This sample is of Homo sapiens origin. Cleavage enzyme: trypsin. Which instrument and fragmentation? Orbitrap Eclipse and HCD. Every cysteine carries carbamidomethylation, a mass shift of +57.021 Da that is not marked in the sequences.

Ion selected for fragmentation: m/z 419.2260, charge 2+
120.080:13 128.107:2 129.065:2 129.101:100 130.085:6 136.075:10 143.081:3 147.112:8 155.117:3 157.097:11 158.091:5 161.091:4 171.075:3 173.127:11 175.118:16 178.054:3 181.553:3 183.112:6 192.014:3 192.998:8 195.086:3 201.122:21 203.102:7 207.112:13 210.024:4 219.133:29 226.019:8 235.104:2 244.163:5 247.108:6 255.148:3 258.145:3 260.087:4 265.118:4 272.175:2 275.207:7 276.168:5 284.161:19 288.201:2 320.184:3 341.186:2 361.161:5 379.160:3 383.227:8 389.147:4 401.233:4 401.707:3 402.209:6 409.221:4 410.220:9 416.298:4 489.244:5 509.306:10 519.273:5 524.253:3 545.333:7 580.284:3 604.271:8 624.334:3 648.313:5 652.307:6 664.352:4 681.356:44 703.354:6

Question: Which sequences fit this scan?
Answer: GVGDSFKK
Confidence in the match: firm, 98%

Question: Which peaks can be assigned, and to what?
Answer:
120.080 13 immonium F
128.107 2 none
129.065 2 none
129.101 100 a2
130.085 6 y1-NH3
136.075 10 none
143.081 3 none
147.112 8 y1
155.117 3 none
157.097 11 b2
158.091 5 none
161.091 4 none
171.075 3 none
173.127 11 none
175.118 16 none
178.054 3 none
181.553 3 none
183.112 6 none
192.014 3 none
192.998 8 none
195.086 3 none
201.122 21 none
203.102 7 none
207.112 13 none
210.024 4 none
219.133 29 none
226.019 8 none
235.104 2 none
244.163 5 none
247.108 6 none
255.148 3 none
258.145 3 none
260.087 4 int(GDS)
265.118 4 none
272.175 2 none
275.207 7 y2
276.168 5 int(FK)
284.161 19 none
288.201 2 none
320.184 3 none
341.186 2 none
361.161 5 none
379.160 3 none
383.227 8 none
389.147 4 none
401.233 4 none
401.707 3 none
402.209 6 none
409.221 4 none
410.220 9 precursor-H2O(2+)
416.298 4 none
489.244 5 none
509.306 10 y4
519.273 5 none
524.253 3 none
545.333 7 none
580.284 3 none
604.271 8 none
624.334 3 y5
648.313 5 none
652.307 6 none
664.352 4 none
681.356 44 y6
703.354 6 none

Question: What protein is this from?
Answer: Hypoxia up-regulated protein 1 (HYOU1, Q9Y4L1), residues 523 to 530.